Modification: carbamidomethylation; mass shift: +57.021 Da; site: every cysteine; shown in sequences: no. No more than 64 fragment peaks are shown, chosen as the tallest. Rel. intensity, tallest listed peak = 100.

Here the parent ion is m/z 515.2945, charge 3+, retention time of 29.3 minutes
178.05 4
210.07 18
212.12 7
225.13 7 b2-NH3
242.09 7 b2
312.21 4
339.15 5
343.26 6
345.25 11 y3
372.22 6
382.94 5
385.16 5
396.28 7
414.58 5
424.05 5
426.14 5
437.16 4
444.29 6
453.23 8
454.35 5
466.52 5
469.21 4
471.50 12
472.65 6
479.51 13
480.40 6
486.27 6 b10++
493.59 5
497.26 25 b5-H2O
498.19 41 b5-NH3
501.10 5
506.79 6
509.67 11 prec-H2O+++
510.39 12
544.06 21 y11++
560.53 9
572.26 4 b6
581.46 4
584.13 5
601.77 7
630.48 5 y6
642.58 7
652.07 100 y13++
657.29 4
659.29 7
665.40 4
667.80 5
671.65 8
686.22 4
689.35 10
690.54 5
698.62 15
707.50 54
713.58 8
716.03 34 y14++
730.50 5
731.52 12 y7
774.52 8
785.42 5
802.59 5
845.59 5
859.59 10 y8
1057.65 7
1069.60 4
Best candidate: LQTDGGLKTGLDVVK (99%)
Precursor mass error: -0.0 ppm | Cleavages seen: 9 of 14 | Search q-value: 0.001 | Precursor neutral mass: 1542.862 Da

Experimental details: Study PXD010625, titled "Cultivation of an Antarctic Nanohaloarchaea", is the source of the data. Sample details: run type: fraction series; organism: Candidatus Nanohaloarchaeum antarcticus with Halorubrum lacusprofundi (enrichment co-culture); material: cells (whole cell protein extract); extract: SDS-PAGE gel slice, in-gel trypsin digest; fraction: gel slice above 315 kDa. The digesting enzyme was trypsin. Mass spectrometer used: Orbitrap Fusion Lumos. Fragment masses are of low resolution, good to about 0.5 m/z.